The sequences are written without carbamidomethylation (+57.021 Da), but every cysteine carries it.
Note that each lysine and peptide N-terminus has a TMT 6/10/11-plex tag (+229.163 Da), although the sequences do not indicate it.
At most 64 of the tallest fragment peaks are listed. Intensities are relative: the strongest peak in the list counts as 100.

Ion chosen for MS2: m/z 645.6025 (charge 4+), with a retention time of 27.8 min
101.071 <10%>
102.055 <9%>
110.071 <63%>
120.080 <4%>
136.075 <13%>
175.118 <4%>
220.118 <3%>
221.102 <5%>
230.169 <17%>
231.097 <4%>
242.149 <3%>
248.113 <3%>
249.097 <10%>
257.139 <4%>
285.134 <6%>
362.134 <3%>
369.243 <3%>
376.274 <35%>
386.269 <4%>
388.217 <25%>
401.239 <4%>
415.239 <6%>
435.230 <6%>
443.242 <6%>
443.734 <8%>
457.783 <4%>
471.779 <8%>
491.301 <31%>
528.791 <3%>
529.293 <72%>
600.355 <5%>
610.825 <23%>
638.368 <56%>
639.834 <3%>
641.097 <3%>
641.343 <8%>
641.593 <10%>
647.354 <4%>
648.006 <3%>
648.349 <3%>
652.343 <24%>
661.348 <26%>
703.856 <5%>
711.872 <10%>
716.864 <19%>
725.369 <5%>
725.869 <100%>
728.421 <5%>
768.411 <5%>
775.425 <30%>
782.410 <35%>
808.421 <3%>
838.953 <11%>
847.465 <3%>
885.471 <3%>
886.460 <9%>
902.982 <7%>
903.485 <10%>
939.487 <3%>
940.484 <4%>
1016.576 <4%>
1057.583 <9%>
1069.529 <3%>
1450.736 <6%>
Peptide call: RPASSTIDYTELLQHFDK 99%
Mods: only the fixed ones
Mass error: +0.5 ppm
Explained intensity: 88%
Backbone bonds with an ion: 14 of 17
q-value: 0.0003
Protein: Protein VAC14 homolog (VAC14, Q5ZIW5)
Position in protein: 738-755
Species: Gallus gallus
Neutral mass: 2578.381 Da
Peak identities:
101.07	imm(Q)
102.06	imm(E)
110.07	imm(H)
120.08	imm(F)
136.08	imm(Y)
230.17	tag ion
231.10	int. TE
242.15	int. LQ
257.14	int. HF-CO
285.13	int. HF
376.27	y1
386.27	b1
388.22	y4^2
415.24	b6^2
443.24	y5-H2O^2
443.73	y5-NH3^2
471.78	b7^2
491.30	y2
529.29	b8^2
610.83	b9^2
638.37	y3
641.10	p-H2O^4
641.34	p-NH3^4
641.59	p-NH3^4 13C
648.01	b15^3
652.34	b10-H2O^2
661.35	b10^2
716.86	b11-H2O^2
725.87	b11^2
728.42	b5
775.43	y4
782.41	b12^2
838.95	b13^2
885.47	y5-H2O
886.46	y5-NH3
902.98	b14^2
903.49	y5
1016.58	y6
1057.58	b8
1450.74	b11

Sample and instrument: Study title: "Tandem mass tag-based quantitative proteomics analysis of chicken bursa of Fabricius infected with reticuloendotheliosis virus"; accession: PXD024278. Species: Gallus gallus. Conditions of this sample: strain: specific-pathogen-free chicken; material: bursa of Fabricius; fraction: 5. For digestion, trypsin was used. Measured on Q Exactive Plus (HCD).